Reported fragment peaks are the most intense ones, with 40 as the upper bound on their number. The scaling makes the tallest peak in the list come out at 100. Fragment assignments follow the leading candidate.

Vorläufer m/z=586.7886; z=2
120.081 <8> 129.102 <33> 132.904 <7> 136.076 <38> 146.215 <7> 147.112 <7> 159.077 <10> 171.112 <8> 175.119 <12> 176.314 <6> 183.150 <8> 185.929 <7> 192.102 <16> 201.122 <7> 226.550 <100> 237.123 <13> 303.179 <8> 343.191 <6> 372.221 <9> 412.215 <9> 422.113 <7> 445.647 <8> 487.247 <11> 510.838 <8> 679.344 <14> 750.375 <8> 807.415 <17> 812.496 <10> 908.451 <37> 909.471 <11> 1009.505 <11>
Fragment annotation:
175.12 → y1 +R
679.34 → y5
750.38 → y6 +A
807.42 → y7 +G
908.45 → y8 +T
1009.51 → y9 +T
237.12 → a2
136.08 → imm(Y)
Call: YTTGANYINR - almost certain
PTMs: none
Elemental formula: C51H77N15O17
Bond coverage: 6 of 9
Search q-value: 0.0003
Order taken from the database: N6-N9

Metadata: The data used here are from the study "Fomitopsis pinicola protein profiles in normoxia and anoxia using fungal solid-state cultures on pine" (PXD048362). Sample organism: Fomitopsis pinicola. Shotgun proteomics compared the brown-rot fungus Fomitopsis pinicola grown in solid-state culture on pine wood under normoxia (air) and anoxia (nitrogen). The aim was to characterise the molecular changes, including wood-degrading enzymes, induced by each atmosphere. Digestion was done with trypsin. For these measurements the instrument was Orbitrap Exploris 480.